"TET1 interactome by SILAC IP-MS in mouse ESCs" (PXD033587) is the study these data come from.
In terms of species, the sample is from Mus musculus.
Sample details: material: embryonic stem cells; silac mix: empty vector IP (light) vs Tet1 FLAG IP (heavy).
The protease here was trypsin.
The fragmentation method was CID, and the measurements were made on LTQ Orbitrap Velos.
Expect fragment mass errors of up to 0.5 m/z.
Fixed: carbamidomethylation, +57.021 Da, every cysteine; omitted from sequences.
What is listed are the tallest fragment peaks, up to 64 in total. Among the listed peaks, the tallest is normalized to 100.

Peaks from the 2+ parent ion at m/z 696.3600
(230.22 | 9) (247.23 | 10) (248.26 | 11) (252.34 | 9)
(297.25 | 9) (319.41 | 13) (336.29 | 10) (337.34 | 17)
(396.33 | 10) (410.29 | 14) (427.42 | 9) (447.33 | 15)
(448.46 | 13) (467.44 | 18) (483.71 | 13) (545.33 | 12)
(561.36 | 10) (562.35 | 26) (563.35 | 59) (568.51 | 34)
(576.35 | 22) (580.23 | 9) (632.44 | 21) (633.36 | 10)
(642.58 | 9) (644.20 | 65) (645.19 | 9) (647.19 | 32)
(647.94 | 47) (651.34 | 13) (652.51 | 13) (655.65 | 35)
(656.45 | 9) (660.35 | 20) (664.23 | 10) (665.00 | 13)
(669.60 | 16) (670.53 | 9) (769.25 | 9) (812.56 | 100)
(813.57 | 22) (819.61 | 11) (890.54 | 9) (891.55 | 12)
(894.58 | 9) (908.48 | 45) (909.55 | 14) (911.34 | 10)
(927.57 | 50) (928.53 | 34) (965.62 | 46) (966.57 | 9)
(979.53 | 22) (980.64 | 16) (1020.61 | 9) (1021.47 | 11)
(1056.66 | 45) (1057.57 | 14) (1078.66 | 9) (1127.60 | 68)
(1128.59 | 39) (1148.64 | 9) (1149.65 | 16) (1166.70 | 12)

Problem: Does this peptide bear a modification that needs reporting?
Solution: Yes (a heavy SILAC label on K2 and a heavy SILAC label on K12).

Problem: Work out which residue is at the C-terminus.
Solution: Lysine [K].

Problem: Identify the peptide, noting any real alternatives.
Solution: QK(+8)AEDDETLQAK(+8), 99%

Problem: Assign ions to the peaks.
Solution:
467.44	y4+
568.51	y5+
812.56	y7+
927.57	y8+
1056.66	y9+
1127.60	y10+
632.44	y11++
336.29	b3+
1166.70	b10+
337.34	y3-NH3+
247.23	b2-H2O+
248.26	b2-NH3+
447.33	b4-H2O+
562.35	b5-H2O+
563.35	b5-NH3+
908.48	b8-NH3+
1020.61	b9-H2O+
1021.47	b9-NH3+
1148.64	b10-H2O+
1149.65	b10-NH3+
813.57	y7+ iso1
928.53	y8+ iso1
1057.57	y9+ iso1
1128.59	y10+ iso1

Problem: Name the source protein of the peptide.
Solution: Treacle protein (Tcof1, O08784), residues 63 to 74.